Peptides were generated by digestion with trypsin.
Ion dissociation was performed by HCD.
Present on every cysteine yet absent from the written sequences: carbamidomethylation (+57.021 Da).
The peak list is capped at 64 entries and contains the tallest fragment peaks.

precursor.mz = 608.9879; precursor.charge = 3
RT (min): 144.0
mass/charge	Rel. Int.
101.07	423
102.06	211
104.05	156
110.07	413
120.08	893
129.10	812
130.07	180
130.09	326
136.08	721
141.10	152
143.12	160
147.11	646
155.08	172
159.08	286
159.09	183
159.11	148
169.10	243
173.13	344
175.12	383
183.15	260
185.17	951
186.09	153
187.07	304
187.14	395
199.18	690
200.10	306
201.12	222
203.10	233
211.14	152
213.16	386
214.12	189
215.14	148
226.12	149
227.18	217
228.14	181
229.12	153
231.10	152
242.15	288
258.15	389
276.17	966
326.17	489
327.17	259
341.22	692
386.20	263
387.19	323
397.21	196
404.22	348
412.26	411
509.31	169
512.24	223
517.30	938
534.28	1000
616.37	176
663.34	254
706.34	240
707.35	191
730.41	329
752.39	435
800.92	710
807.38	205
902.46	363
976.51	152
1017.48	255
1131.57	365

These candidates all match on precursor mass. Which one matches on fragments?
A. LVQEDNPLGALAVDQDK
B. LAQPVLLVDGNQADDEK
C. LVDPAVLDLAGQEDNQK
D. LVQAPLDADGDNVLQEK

D, that is, LVQAPLDADGDNVLQEK.

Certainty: very high, 99%
Fragment ions: 185.17 is a2 | 517.30 is y4 | 129.10 is y1-H2O | 341.22 is b3 | 147.11 is y1 | 326.17 is int(PLD) | 101.07 is imm(Q) | 412.26 is b4 | 258.15 is y2-H2O | 213.16 is b2 | 902.46 is y8 | 404.22 is y3 | 730.41 is y6 | 130.09 is y1-NH3 | 387.19 is y3-NH3 | 386.20 is y3-H2O | 1017.48 is y9 | 512.24 is int(PLDAD) | 102.06 is imm(E) | 707.35 is y13^2+ | 616.37 is y5 | 509.31 is b5